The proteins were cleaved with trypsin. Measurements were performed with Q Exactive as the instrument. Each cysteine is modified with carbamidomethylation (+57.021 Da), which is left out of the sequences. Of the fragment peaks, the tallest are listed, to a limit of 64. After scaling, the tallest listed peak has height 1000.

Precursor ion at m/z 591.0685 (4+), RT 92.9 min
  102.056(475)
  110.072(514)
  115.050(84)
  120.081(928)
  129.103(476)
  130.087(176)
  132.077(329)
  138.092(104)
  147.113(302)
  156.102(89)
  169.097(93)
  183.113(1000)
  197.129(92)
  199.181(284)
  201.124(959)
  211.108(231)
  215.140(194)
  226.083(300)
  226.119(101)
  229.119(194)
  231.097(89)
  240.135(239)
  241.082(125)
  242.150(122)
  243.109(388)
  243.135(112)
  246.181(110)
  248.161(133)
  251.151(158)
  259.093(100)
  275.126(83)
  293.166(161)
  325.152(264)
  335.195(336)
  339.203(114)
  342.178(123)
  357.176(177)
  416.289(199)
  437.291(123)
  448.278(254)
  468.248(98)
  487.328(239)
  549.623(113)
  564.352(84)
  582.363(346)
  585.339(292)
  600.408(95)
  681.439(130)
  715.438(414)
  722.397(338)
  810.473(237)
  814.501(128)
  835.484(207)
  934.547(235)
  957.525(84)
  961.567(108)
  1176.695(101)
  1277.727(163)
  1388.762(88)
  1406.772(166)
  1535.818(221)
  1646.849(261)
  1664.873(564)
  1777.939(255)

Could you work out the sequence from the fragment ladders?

The precursor, m/z 591.0685 with charge state 4+, has neutral mass 2360.245 Da.

y fragments, read from the C-terminus, starting with one water and one proton (19.018):
y1 147.113: +128.095 = K
y2 248.161: +101.048 = T
y3 335.195: +87.034 = S
y4 448.278: +113.083 = L/I
y5 585.339: +137.061 = H
y6 722.397: +137.058 = H
y7 835.484: +113.087 = L/I
y8 934.547: +99.063 = V
y10 1176.695: +242.148 = a gap that may be K + N (this step gives no order)
y11 1277.727: +101.032 = T
y12 1406.772: +129.045 = E
y13 1535.818: +129.046 = E
y14 1664.873: +129.055 = E
y15 1777.939: +113.066 = L/I
The whole peptide (MH+) lies 583.31 above the last y ion, matching a gap, left open

That gives [gap 583.31]LEEET[gap 242.148]VLHHLSTK; these steps do not settle the rest. Mass does not tell L from I, so L stands for either.

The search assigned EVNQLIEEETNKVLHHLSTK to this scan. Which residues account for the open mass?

583.31: EVNQL, 583.297 by calculation
242.148: NK, 242.138 by calculation
Total: 2360.234 Da calculated, 2360.245 Da from the precursor.

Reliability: very high
Explained peaks: a1 = 102.056; immonium H = 110.072; y1-H2O = 129.103; y1-NH3 = 130.087; y1 = 147.113; a2 = 201.124; b2-H2O = 211.108; int. IE-CO = 215.140; b2 = 229.119; int. ET = 231.097; int. EE-H2O = 241.082; int. QL = 242.150; int. NQ = 243.109; int. IE = 243.135; y2 = 248.161; int. LH = 251.151; int. EE = 259.093; int. HH = 275.126; y5²⁺ = 293.166; b3-H2O = 325.152; y3 = 335.195; int. VNQ = 342.178; y4 = 448.278; y5 = 585.339; y6 = 722.397; y7 = 835.484; y8 = 934.547; y10 = 1176.695; y11 = 1277.727; y12-H2O = 1388.762; y12 = 1406.772; y13 = 1535.818; y14-H2O = 1646.849; y14 = 1664.873; y15 = 1777.939